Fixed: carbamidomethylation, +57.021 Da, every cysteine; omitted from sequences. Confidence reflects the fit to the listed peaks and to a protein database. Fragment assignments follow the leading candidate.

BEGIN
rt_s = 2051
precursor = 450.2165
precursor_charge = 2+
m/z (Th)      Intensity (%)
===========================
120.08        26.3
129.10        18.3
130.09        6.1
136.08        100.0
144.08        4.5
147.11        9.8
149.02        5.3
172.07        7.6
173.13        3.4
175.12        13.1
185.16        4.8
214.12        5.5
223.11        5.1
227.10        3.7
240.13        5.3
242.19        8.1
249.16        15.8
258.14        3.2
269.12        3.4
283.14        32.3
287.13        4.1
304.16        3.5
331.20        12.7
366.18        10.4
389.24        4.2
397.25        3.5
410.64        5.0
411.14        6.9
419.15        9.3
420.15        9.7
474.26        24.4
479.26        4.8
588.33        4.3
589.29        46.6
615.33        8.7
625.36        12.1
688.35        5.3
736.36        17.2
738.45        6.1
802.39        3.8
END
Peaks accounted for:
mz,ion
120.08,immonium F
136.08,immonium Y
175.12,y_1
283.14,a_2
287.13,y_2-NH3
304.16,y_2
474.26,y_4
589.29,y_5
736.36,y_6
Possible peptides: {"YFDAVER": "very strong, 99%"}
Modified residues: none
Chemical formula: C41H58N10O13
Bond coverage: 5 of 6
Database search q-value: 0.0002
Protein: Putative endoplasmic reticulum mannosidase MNL2 (MNL2, Q12205)
Observed mass: 898.418 Da
Residues the ladder does not order: A4-V5

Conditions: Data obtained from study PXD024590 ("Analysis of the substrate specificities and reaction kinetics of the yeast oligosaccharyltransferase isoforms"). The sample was obtained from Saccharomyces cerevisiae. Experimental condition: strain: BY4742 derivative; material: purified oligosaccharyltransferase complex; genotype: OST3 complex only (ost6 deletion, OST3 overexpression, OST4-1D4 tag); extract: tryptic peptides, EndoH deglycosylated. The proteins were cleaved with trypsin. Acquired on Q Exactive with HCD.